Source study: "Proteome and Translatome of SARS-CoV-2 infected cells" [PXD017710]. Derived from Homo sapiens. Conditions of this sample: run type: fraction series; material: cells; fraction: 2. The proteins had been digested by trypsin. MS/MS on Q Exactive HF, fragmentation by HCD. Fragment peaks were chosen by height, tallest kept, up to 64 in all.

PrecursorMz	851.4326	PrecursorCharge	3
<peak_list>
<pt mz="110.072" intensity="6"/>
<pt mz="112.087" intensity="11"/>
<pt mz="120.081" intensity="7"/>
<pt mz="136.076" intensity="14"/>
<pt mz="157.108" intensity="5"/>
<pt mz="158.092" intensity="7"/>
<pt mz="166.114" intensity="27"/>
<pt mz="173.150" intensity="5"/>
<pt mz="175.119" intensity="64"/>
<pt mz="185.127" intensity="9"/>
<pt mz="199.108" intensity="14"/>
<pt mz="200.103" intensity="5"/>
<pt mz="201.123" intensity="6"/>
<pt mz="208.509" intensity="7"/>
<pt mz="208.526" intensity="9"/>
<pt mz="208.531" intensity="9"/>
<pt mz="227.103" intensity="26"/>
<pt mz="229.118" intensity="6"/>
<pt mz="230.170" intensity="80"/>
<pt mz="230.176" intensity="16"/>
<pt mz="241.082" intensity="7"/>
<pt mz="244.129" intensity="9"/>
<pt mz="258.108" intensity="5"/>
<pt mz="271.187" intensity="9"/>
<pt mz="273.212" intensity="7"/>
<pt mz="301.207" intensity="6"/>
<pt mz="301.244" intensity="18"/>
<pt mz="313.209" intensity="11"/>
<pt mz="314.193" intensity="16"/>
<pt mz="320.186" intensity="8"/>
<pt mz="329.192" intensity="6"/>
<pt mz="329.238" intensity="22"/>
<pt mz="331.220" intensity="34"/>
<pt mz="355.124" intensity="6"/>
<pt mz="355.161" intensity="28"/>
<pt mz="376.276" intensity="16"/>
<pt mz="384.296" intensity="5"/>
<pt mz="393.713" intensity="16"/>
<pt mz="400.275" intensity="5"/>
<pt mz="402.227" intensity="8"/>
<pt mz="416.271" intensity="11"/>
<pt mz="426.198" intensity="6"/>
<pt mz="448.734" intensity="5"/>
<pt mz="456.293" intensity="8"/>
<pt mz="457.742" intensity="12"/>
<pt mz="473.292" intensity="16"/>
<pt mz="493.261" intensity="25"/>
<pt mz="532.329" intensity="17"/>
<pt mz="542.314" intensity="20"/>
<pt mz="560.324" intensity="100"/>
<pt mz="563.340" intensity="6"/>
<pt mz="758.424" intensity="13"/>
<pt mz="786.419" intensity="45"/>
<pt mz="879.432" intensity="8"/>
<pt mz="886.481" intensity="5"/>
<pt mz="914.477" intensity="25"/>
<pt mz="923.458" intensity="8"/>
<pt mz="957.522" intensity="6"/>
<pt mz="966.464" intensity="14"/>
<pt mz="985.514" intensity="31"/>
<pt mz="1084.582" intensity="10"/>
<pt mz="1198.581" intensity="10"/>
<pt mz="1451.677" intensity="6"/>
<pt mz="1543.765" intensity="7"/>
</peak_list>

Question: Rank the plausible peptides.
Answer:
* [+229.1629]-VSGSPEQAVEENLSSYSLDRR	0.99

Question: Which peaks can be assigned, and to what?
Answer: 560.324 = b(4) | 230.170 = cleaved tag | 175.119 = y(1) | 786.419 = b(6) | 331.220 = y(2) | 985.514 = b(8) | 355.161 = int PEQ | 166.114 = y(2)(2+) | 227.103 = int PE | 914.477 = b(7) | 329.238 = b(1) | 542.314 = b(4)-H2O | 301.244 = a(1) | 532.329 = a(4) | 314.193 = y(2)-NH3 | 473.292 = b(3) | 136.076 = immonium Y | 199.108 = int PE-CO | 966.464 = y(8)-NH3 | 758.424 = a(6) | 313.209 = y(2)-H2O | 112.087 = immonium R-NH3 | 416.271 = b(2) | 1084.582 = b(9) | 879.432 = y(7)-NH3 | 158.092 = y(1)-NH3 | 426.198 = int PEQA | 1451.677 = y(12)-NH3 | 957.522 = a(8) | 229.118 = int VE | 201.123 = int LS | 258.108 = int EQ | 200.103 = int QA | 157.108 = y(1)-H2O | 886.481 = a(7) | 448.734 = y(7)(2+)

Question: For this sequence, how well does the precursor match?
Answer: Since the calculated m/z is 851.4312, the error works out to +1.7 ppm.

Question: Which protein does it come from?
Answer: Transforming acidic coiled-coil-containing protein 3 (TACC3, Q9Y6A5), residues 174 to 194.

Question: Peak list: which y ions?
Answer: y1, y2 and y7.

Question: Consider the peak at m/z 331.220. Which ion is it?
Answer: m/z 331.220 = y(2); the last 2 residues (RR), charge 1+.